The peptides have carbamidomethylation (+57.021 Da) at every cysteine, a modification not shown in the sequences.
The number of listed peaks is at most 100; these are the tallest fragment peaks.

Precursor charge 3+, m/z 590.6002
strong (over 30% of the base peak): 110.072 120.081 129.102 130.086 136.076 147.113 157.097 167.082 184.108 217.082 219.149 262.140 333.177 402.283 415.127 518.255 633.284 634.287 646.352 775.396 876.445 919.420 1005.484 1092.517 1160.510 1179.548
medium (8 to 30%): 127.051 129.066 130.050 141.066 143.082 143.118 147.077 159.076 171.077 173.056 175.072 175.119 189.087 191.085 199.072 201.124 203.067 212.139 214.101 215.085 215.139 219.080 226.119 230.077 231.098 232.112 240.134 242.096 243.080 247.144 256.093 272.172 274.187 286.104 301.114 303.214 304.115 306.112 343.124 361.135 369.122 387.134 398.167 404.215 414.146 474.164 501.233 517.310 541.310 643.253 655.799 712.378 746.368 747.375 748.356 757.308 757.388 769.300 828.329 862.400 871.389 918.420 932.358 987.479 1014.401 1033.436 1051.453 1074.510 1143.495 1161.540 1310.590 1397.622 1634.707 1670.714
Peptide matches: {"VGTDSMSSETEEDVRK": "99%"}
Monoisotopic mass: 1768.7785 Da | Backbone bonds with an ion: 14 of 15 | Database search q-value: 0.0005
Peak assignments: 402.28 is y3; 1179.55 is y10; 129.10 is a2; 876.45 is y7; 1092.52 is y9; 147.11 is y1; 157.10 is b2; 775.40 is y6; 646.35 is y5; 130.09 is y1-NH3; 1005.48 is y8; 1397.62 is y12; 286.10 is int. TDS-H2O; 517.31 is y4; 304.12 is int. TDS; 303.21 is y2; 1161.54 is y10-H2O; 1670.71 is y15; 1074.51 is y9-H2O; 240.13 is b3-H2O; 1310.59 is y11; 361.14 is int. GTDS; 987.48 is y8-H2O; 655.80 is y11^2; 757.39 is y6-H2O; 306.11 is int. SMS

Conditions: Organisms in this study: Spodoptera frugiperda and Trichoplusia ni. Sample details: strain: Sf21; material: cells; extract: tryptic peptides, high pH reversed-phase prefractionated; method: MaxQuant Andromeda peak list, HCD FTMS. The digest was prepared with trypsin. Peaks come from MaxQuant's processed lists, in which most multiply charged fragments are given as 1+.